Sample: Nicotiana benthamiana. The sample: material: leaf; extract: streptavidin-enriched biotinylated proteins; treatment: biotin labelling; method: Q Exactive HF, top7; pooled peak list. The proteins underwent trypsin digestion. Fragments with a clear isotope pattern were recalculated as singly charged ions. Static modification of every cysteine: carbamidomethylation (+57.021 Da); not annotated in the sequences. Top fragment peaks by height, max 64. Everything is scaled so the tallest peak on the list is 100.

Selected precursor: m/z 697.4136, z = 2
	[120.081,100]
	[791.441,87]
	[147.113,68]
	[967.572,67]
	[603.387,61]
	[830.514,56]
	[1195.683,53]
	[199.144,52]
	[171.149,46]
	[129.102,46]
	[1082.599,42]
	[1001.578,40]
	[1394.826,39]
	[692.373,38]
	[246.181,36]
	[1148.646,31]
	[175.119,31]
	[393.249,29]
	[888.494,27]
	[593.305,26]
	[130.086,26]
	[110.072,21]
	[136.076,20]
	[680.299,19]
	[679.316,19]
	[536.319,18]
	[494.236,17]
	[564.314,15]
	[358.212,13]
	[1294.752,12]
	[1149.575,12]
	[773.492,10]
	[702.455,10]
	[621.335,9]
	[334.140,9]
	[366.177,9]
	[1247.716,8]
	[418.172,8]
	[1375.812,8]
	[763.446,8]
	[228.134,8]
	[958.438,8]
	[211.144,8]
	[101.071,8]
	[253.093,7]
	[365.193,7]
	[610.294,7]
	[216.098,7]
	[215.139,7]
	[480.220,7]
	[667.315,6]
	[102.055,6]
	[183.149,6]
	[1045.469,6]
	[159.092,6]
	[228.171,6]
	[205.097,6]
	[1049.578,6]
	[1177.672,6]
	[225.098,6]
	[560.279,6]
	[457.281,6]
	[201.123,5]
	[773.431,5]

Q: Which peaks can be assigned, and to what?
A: H immonium at 110.07; F immonium at 120.08; y1-H2O at 129.10; y1-NH3 at 130.09; y1 at 147.11; a2 at 171.15; internal PI-CO at 183.15; b2 at 199.14; internal PI at 211.14; internal DH-CO at 225.10; internal GAV at 228.13; y2-H2O at 228.17; y2 at 246.18; internal DH at 253.09; internal PIF at 358.21; internal HGAV at 365.19; internal IDH at 366.18; y3 at 393.25; internal VPIF at 457.28; a5 at 536.32; b5 at 564.31; y5 at 603.39; b6 at 621.34; b7 at 692.37; y6 at 702.46; a8 at 763.45; b8-H2O at 773.43; y7 at 773.49; b8 at 791.44; y8 at 830.51; b9 at 888.49; y9 at 967.57; b10 at 1001.58; y10 at 1082.60; b11 at 1148.65; y11-H2O at 1177.67; y11 at 1195.68; b12 at 1247.72; y12 at 1294.75

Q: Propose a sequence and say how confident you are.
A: VVIDHGAVPIFVK
Posterior probability: 99%

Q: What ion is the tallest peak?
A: The peak at m/z 120.081 is the ion F immonium, which here means the immonium ion of phenylalanine.

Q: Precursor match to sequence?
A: Computed m/z 697.4137, giving -0.2 ppm error.

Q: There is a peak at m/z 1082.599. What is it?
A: The signal at m/z 1082.599 is annotated y10: the last 10 residues (DHGAVPIFVK), charge 1+.